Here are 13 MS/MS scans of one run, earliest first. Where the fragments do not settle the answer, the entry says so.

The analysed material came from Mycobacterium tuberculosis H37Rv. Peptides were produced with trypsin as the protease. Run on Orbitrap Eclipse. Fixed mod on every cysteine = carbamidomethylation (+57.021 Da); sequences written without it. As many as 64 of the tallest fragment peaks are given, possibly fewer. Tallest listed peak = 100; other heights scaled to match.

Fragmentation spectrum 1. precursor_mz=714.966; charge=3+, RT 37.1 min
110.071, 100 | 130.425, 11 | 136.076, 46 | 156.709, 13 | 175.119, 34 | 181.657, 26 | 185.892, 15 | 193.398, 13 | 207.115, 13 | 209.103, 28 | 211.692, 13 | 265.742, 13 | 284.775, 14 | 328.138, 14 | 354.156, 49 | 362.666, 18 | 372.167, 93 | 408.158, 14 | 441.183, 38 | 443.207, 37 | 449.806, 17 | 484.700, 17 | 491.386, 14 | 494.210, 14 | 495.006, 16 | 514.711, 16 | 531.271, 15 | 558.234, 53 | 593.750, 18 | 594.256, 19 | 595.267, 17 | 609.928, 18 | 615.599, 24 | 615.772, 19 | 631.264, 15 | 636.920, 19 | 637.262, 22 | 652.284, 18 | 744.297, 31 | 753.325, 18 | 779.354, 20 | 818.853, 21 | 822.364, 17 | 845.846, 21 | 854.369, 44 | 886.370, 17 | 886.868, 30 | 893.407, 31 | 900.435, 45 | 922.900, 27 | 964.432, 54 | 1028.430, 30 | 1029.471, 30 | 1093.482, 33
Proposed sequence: AYHAMSSTHEANTM(+15.99)AMM(+15.99)AR (low); or AYHAMSSTHEANTM(+15.99)AM(+15.99)MAR (low)
The peaks do not settle the modification site.
Observed mass: 2141.876 Da
Assignments, taking the likeliest candidate: 110.07 = H immonium, 372.17 = b3, 964.43 = y9-CH4SO, 558.23 = b10++, 354.16 = b3-H2O, 136.08 = Y immonium, 854.37 = y16-CH4SO++, 443.21 = b4, 175.12 = y1, 1093.48 = y10-CH4SO, 886.87 = y16++ isotope, 1028.43 = y9, 779.35 = y7-CH4SO, 594.26 = b11++ isotope, 593.75 = b11++, 886.37 = y16++, 595.27 = y5, 484.70 = b9-H2O++, 514.71 = y9++, 531.27 = y5-CH4SO, 207.12 = a2

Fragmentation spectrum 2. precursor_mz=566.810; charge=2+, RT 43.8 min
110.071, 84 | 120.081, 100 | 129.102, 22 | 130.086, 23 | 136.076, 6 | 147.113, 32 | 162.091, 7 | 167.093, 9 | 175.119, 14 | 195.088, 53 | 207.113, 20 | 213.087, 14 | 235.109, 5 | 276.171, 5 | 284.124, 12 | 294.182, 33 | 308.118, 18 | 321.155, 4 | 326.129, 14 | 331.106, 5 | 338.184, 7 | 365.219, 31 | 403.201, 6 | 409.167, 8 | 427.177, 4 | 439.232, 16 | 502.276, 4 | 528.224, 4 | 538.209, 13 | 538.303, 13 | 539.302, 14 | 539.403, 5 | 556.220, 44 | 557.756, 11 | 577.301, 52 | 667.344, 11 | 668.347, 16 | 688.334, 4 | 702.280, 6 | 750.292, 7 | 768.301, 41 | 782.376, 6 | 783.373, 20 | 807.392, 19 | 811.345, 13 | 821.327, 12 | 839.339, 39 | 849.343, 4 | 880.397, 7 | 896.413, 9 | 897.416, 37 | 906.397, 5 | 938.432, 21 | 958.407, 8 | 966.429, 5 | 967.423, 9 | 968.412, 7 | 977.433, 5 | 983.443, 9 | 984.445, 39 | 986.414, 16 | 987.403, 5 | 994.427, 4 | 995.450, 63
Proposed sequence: LRDEAPLYR (high)
Observed mass: 1131.605 Da
Assignments: 175.12 = y1, 338.18 = y2, 136.08 = Y immonium, 321.16 = y2-NH3
Likely interfering peptide: HGMTEPDAFK/2 at m/z 566.76, with 147.11 = y1, 195.09 = b2, 294.18 = y2, 326.13 = b3, 365.22 = y3, 427.18 = b4, 556.22 = b5, 577.30 = y5, 768.30 = b7, 807.39 = y7, 839.34 = b8, 938.43 = y8, 995.45 = y9

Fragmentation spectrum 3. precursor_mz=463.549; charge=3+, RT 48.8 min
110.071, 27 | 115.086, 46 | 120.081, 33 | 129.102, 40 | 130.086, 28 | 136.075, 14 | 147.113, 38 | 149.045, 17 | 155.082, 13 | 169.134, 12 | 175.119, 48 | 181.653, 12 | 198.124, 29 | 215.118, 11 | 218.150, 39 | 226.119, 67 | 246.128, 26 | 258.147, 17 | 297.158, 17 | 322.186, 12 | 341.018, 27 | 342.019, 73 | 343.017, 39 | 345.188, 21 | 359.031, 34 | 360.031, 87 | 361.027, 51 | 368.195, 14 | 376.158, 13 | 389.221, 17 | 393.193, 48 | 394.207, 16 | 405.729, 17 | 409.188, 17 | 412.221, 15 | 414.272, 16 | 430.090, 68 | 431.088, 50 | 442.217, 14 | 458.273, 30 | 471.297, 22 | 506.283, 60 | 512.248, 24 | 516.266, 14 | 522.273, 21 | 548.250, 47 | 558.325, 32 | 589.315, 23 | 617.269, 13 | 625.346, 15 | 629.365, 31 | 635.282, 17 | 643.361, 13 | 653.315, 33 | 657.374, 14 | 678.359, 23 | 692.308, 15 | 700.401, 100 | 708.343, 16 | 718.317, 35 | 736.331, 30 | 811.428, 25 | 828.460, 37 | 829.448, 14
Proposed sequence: FREDSTM(+15.99)LSMR (low); or FREDSTMLSM(+15.99)R (low)
The peaks do not settle the modification site.
Observed mass: 1387.625 Da
Assignments, taking the likeliest candidate: 506.28 = y4, 175.12 = y1, 393.19 = y3, 548.25 = b4, 718.32 = b6-H2O, 653.32 = y5, 120.08 = F immonium, 736.33 = b6, 589.32 = y5-CH4SO, 635.28 = b5, 442.22 = parent-CH4SO+++, 617.27 = b5-H2O

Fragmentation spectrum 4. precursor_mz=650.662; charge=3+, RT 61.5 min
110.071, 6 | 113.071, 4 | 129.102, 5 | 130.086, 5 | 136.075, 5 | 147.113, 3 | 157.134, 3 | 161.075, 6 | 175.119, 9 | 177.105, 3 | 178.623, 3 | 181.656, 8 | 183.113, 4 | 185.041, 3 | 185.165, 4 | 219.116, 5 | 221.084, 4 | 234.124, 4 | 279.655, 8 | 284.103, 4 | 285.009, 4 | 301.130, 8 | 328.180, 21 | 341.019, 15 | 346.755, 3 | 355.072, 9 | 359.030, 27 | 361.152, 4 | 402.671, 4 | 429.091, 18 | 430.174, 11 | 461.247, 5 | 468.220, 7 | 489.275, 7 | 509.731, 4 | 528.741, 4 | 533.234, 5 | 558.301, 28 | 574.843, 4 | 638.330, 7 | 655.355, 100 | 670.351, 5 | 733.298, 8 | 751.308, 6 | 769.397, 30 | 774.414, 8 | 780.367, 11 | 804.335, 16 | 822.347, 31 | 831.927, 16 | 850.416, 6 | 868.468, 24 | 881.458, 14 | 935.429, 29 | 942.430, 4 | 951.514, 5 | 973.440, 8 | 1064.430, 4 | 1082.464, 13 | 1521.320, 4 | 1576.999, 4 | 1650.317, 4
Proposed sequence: GMVDTSRPEPPIGHAMVR (high)
Observed mass: 1948.964 Da
Assignments: 831.93 = y15++, 881.46 = y16++, 175.12 = y1, 774.41 = y14++, 973.44 = b9, 489.28 = y9++, 110.07 = H immonium, 161.08 = a2, 670.35 = y6
Likely interfering peptide: YHEYGTAIM(+15.99)VNPPGTQR/3 at m/z 650.64, with 301.13 = b2, 430.17 = b3, 461.25 = y4, 558.30 = y5, 655.36 = y6, 751.31 = b6, 769.40 = y7, 822.35 = b7, 868.47 = y8, 935.43 = b8, 1082.46 = b9

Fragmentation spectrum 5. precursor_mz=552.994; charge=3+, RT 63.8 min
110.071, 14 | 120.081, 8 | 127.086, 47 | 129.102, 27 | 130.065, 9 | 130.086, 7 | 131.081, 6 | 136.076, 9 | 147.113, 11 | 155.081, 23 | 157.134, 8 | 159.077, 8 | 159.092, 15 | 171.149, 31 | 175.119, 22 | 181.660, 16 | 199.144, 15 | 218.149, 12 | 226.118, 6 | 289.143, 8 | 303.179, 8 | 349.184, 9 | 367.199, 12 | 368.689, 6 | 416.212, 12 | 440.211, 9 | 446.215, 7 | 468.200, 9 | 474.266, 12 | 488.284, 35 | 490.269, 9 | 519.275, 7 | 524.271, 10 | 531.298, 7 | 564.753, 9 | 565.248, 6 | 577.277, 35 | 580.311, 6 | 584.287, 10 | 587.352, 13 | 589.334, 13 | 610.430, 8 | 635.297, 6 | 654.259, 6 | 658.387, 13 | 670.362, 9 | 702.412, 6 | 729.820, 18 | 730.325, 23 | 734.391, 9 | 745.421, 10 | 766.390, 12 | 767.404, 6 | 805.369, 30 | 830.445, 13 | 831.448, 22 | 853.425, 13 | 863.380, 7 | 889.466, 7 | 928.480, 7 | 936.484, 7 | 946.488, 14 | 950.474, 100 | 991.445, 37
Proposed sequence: GKVVLITGGSSGIGAAAAK (high)
Observed mass: 1655.960 Da
Assignments: 488.28 = y6, 129.10 = y1-H2O, 946.49 = y12, 658.39 = y8, 218.15 = y2, 147.11 = y1, 524.27 = y13++, 745.42 = y9, 610.43 = b6, 130.09 = y1-NH3, 928.48 = y12-H2O, 889.47 = y11
Likely interfering peptide: GPPSWNVGYK/2 at m/z 552.78, with 155.08 = b2, 367.20 = y3, 580.31 = y5, 766.39 = y6, 950.47 = y8

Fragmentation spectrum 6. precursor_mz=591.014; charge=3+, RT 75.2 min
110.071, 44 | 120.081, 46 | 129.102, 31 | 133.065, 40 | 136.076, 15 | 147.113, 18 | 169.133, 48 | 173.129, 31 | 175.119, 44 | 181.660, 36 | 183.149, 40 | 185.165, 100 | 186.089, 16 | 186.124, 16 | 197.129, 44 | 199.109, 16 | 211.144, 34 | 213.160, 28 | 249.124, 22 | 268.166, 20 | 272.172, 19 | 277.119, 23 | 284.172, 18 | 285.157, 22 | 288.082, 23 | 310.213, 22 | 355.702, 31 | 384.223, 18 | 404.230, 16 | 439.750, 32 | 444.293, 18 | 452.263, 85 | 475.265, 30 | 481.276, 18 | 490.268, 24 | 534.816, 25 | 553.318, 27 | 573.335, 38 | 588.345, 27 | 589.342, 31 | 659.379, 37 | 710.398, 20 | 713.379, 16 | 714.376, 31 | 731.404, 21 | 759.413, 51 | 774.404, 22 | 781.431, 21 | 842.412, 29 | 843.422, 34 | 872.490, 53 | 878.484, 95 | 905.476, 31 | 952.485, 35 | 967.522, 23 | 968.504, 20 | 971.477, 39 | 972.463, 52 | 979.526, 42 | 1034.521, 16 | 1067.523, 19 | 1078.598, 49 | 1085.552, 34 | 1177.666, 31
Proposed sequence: LPVANVVVTPAHEAVVR (very high)
Observed mass: 1770.020 Da
Assignments: 878.48 = y8, 1078.60 = y10, 110.07 = H immonium, 175.12 = y1, 979.53 = y9, 183.15 = a2, 573.34 = y5, 211.14 = b2, 439.75 = y8++, 589.34 = y11++, 355.70 = y6++, 1177.67 = y11, 553.32 = y16+++, 490.27 = y9++, 310.21 = b3, 285.16 = int VAN, 731.40 = y14++, 781.43 = y7, 710.40 = y6, 268.17 = int PVA, 481.28 = int PVANV, 384.22 = int VANV, 444.29 = y4

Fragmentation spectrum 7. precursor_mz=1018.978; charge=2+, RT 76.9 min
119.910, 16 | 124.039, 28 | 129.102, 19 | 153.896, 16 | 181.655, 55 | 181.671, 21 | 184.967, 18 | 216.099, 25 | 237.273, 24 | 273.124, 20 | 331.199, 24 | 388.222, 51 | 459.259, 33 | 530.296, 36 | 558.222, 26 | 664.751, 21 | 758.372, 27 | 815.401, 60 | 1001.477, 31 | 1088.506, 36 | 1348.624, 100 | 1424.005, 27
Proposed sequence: GM(+15.99)SQIGVPYSWGGGNAAGPSK (high)
Observed mass: 2035.941 Da
Assignments: 1348.62 = y14, 815.40 = y10, 388.22 = y4, 530.30 = y6, 1088.51 = y12, 459.26 = y5, 1001.48 = y11, 758.37 = y9, 216.10 = int SQ, 331.20 = y3, 129.10 = y1-H2O

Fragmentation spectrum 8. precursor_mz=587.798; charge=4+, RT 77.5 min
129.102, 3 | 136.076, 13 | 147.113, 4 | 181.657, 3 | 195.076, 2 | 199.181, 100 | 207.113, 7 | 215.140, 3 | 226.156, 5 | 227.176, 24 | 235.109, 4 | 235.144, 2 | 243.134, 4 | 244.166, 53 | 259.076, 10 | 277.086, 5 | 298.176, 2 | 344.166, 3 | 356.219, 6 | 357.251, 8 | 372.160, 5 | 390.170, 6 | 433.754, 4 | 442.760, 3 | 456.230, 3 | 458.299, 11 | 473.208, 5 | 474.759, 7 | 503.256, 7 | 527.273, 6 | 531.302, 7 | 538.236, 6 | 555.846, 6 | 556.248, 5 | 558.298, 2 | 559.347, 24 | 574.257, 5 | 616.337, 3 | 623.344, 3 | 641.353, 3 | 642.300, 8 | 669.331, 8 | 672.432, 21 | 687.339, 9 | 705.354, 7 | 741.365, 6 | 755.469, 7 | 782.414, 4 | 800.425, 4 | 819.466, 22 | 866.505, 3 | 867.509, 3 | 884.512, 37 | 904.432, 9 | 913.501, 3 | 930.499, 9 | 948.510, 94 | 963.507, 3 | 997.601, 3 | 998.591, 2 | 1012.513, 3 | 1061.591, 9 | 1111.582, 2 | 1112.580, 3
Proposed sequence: YAVDTLTRDPAAAVYVDAGHSR (high)
Observed mass: 2347.163 Da
Assignments: 136.08 = Y immonium, 904.43 = y8, 642.30 = y6, 207.11 = a2, 705.35 = y20+++, 527.27 = y5, 741.37 = y7, 235.11 = b2, 456.23 = y4
Likely interfering peptide: LIEM(+15.99)LTTLPK/2 at m/z 587.84, with 147.11 = y1, 227.18 = b2, 244.17 = y2, 356.22 = b3, 357.25 = y3, 458.30 = y4, 503.26 = b4, 559.35 = y5, 616.34 = b5, 672.43 = y6, 819.47 = y7, 948.51 = y8, 1061.59 = y9

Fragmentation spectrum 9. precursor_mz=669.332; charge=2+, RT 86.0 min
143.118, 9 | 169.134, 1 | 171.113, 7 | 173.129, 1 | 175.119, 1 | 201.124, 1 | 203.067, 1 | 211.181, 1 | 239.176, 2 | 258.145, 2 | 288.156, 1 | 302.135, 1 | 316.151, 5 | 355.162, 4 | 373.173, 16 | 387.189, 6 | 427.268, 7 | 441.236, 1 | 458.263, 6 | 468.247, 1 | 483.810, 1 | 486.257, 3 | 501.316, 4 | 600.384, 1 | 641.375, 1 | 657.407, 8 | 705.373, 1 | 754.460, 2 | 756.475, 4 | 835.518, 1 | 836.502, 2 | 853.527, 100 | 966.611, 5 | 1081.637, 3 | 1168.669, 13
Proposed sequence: SLDMSVAALAGM(+15.99)R (moderate); or SLDM(+15.99)SVAALAGMR (very low)
The peaks do not settle the modification site.
Observed mass: 1336.649 Da
Assignments, taking the likeliest candidate: 316.15 = b3, 705.37 = y7, 175.12 = y1, 641.38 = y7-CH4SO, 288.16 = a3, 201.12 = b2, 173.13 = a2
Likely interfering peptide: AVSDIPVGVGLGVR/2 at m/z 669.89, with 171.11 = b2, 258.15 = b3, 373.17 = b4, 486.26 = b5, 501.32 = y5, 600.38 = y6, 657.41 = y7, 756.48 = y8, 853.53 = y9, 966.61 = y10, 1081.64 = y11, 1168.67 = y12

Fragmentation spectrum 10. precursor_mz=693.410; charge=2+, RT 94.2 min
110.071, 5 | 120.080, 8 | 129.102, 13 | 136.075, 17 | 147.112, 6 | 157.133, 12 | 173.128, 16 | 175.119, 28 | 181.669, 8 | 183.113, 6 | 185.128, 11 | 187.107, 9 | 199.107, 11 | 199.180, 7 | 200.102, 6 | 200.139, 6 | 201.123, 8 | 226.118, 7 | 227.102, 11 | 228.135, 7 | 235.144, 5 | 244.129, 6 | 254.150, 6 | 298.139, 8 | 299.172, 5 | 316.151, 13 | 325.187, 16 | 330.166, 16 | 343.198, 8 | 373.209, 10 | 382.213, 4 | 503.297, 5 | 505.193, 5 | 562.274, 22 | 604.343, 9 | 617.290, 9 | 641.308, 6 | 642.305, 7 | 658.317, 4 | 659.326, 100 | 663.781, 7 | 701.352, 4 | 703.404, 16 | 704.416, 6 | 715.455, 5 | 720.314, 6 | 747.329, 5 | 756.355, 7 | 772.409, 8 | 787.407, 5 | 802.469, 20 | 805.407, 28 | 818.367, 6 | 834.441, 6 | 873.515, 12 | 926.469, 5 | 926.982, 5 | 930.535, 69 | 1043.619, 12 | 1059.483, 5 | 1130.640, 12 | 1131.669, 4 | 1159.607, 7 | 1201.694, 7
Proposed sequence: ALASIGAVVTSQLR (very high)
Observed mass: 1384.805 Da
Assignments: 930.54 = y9, 175.12 = y1, 802.47 = y7, 325.19 = b4-H2O, 703.40 = y6, 1043.62 = y10, 1130.64 = y11, 873.52 = y8, 157.13 = a2, 185.13 = b2, 604.34 = y5, 343.20 = b4, 1201.69 = y12, 228.14 = int GAV, 503.30 = y4

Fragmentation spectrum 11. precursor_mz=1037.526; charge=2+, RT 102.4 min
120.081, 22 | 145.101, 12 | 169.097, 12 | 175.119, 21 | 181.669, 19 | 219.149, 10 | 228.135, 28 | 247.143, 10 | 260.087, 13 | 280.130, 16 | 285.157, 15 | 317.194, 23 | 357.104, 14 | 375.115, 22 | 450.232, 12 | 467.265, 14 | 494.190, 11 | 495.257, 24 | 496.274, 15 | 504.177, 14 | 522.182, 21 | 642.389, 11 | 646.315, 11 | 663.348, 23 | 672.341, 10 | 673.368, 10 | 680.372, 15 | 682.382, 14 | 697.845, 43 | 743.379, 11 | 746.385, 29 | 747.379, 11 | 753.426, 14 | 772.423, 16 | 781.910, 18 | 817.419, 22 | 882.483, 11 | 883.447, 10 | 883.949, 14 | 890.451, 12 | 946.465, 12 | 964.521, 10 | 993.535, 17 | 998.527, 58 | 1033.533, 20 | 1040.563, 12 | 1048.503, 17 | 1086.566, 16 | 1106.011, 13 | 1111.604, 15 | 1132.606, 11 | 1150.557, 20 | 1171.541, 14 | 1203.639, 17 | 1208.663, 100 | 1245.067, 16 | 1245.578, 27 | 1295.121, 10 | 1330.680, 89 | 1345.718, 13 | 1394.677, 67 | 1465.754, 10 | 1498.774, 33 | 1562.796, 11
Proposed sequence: LNIGNPAPFGFEAPDVIM(+15.99)R (high)
Observed mass: 2073.037 Da
Assignments: 1330.68 = y12-CH4SO, 1394.68 = y12, 697.85 = y12++, 1498.77 = y14-CH4SO, 746.39 = y6, 228.14 = b2, 495.26 = b5-NH3, 663.35 = b7-NH3, 120.08 = F immonium, 817.42 = y7, 175.12 = y1, 1150.56 = y10, 285.16 = int NIG, 680.37 = b7, 753.43 = y7-CH4SO, 946.47 = y8
Likely interfering peptide: DGSDFVFMDSQDYEQHPLPEALVGDAAR/3 at m/z 1037.13, with 260.09 = b3, 317.19 = y3, 375.12 = b4, 522.18 = b5, 998.53 = y10, 1111.60 = y11, 1208.66 = y12, 1345.72 = y13

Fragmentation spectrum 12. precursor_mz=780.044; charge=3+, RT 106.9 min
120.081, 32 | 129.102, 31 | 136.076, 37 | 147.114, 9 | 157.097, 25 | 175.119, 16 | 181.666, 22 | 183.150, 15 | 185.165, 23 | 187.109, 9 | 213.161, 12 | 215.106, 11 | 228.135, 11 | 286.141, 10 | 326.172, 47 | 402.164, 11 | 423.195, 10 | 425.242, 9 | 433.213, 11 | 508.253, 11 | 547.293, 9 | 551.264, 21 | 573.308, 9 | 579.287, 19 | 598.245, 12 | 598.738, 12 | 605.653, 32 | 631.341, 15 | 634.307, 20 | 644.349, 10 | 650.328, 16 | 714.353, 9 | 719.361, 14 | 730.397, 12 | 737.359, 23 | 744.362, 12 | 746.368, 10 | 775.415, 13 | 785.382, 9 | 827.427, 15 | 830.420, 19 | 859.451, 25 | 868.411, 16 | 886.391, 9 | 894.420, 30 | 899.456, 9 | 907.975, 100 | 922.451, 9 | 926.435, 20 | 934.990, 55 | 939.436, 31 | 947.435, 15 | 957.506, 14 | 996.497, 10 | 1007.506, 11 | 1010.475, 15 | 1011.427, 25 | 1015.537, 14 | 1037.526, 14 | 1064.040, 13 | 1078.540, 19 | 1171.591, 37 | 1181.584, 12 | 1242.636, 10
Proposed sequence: AALPAGAASLDAGDFAAMSAAAFDR (high)
Observed mass: 2337.110 Da
Assignments: 120.08 = F immonium, 939.44 = y9, 737.36 = y7, 579.29 = y5, 650.33 = y6, 175.12 = y1, 1010.48 = y10, 1181.58 = b14, 508.25 = y4

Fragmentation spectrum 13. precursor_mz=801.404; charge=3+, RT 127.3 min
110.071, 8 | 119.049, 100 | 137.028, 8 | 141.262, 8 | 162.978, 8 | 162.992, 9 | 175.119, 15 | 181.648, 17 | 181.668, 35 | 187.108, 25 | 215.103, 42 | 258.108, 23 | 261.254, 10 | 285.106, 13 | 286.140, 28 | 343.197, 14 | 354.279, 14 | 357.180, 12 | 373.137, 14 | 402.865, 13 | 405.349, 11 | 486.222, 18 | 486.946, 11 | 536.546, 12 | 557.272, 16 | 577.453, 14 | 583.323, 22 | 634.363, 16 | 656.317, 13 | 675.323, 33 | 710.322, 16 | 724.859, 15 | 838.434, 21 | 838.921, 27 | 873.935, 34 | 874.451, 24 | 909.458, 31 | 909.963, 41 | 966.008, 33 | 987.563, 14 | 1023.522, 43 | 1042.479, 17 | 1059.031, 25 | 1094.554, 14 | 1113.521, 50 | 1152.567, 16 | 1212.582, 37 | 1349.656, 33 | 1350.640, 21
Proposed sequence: VDAADLAAAGVVHVANAFGEMFAR (very high)
Observed mass: 2401.190 Da
Assignments: 1113.52 = y10, 1023.52 = y20++, 215.10 = b2, 909.96 = y18++ isotope, 1212.58 = y11, 873.94 = y17++, 966.01 = y19++, 1349.66 = y12, 675.32 = y12++, 909.46 = y18++, 286.14 = b3, 1059.03 = y21++, 187.11 = a2, 258.11 = int DAA, 838.43 = y16++, 1042.48 = y9, 710.32 = y6, 175.12 = y1, 724.86 = y13++, 373.14 = int DAAD, 1094.55 = y22++, 656.32 = b7, 357.18 = b4, 110.07 = H immonium